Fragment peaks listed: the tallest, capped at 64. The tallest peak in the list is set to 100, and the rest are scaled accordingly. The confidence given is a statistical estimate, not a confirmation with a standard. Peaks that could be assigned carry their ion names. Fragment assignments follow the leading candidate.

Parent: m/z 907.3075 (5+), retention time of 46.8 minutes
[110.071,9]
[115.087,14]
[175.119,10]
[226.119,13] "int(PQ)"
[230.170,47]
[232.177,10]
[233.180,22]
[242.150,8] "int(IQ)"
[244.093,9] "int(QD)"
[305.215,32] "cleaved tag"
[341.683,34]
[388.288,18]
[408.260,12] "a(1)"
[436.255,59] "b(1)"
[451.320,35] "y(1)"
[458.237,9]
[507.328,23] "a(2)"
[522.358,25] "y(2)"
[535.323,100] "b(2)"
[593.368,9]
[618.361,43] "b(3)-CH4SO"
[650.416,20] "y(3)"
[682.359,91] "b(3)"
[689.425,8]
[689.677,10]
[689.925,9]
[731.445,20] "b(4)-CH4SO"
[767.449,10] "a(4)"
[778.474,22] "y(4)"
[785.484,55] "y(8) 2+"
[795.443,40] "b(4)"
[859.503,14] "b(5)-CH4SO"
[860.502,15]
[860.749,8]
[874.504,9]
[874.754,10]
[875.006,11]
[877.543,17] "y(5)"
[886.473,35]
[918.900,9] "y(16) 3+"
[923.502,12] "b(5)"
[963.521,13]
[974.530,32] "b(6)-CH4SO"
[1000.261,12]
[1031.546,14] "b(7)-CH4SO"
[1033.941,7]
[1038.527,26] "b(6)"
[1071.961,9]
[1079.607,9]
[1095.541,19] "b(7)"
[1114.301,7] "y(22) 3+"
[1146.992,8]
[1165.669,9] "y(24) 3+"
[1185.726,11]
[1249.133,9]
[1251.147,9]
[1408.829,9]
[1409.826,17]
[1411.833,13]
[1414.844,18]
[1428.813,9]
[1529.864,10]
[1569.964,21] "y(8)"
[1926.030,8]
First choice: [TMTpro]-MVM[Oxidation]IQDGPQNTGADK[TMTpro]PLRITGDPYK[TMTpro]VQQAK[TMTpro] (very high, 99%)
Chemical formula: C174[13C]28H335N45[15N]8O58S2
Error: -0.6 ppm
Cleavages seen: 15 of 29
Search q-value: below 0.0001
From protein: Far upstream element-binding protein 1 (FUBP1, Q96AE4)
Location: 219-248
Order not fixed by the main ion series: Q9-D14, K15-D22, P23-K25

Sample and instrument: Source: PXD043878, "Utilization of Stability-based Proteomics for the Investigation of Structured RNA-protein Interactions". Species of origin: Homo sapiens. Conditions of this sample: strain: LNCaP; material: nuclear lysate. Digest: trypsin. Fragmentation: HCD; instrument: Orbitrap Exploris 480.